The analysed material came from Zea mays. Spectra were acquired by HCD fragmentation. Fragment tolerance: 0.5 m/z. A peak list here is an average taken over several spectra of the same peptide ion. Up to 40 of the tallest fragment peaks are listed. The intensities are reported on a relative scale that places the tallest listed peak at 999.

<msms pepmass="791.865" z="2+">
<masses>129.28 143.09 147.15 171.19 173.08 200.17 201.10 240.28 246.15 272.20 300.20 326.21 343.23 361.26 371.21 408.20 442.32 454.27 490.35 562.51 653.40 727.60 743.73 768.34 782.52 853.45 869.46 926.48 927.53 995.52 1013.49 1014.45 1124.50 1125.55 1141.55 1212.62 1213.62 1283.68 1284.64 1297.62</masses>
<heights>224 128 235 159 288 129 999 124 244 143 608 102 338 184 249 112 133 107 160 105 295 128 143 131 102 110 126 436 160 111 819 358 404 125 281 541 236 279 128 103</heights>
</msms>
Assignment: AEVAAQSGSEYEDVK (prob. 99%)
Modified residues: none | Cleavages seen: 13 of 14 | Order not fixed by the main ion series: A1-E2
Annotation: 147.15 is y1; 246.15 is y2; 361.26 is y3; 490.35 is y4; 653.40 is y5; 782.52 is y6; 869.46 is y7; 926.48 is y8; 1013.49 is y9; 1141.55 is y10; 1212.62 is y11; 1283.68 is y12; 201.10 is b2; 300.20 is b3; 371.21 is b4; 442.32 is b5; 995.52 is y9-H2O; 1124.50 is y10-NH3; 562.51 is y10-H2O++; 173.08 is a2; 272.20 is a3; 343.23 is a4 or y3-H2O; 927.53 is y8 isotope; 1014.45 is y9 isotope; 1125.55 is y10-NH3 isotope; 1213.62 is y11 isotope; 1284.64 is y12 isotope